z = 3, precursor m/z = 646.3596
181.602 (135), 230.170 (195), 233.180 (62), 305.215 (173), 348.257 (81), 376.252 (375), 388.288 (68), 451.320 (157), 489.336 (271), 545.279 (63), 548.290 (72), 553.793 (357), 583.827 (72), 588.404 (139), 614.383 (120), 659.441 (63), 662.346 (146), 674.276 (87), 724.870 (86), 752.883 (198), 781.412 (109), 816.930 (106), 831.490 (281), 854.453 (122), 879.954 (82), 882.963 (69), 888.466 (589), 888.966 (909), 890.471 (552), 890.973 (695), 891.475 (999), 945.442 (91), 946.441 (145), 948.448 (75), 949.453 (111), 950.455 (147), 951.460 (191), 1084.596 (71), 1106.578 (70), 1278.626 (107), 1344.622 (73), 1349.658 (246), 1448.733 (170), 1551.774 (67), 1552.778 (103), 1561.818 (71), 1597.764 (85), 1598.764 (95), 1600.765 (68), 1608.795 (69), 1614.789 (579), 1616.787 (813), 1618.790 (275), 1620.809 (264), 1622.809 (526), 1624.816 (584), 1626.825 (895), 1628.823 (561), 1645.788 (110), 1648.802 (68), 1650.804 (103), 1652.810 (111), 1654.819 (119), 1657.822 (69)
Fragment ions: none made
Call: not identified
Neutral mass: 1936.057 Da

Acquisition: The sample originates from Mus musculus. The study develops a luminescence-based high-throughput assay for GLUT4 translocation and identifies a small-molecule insulin sensitizer that acts through Unc119 proteins, independently of PPAR. Proteomics samples were TMTpro 16-plex labelled, pooled and fractionated, so each run holds a mix of conditions. Sample conditions: multiplex: pooled TMTpro-16plex channels of mixed experimental conditions. The sample was digested using trypsin. Mass spectrometer: Orbitrap Eclipse. Fragmentation method: HCD.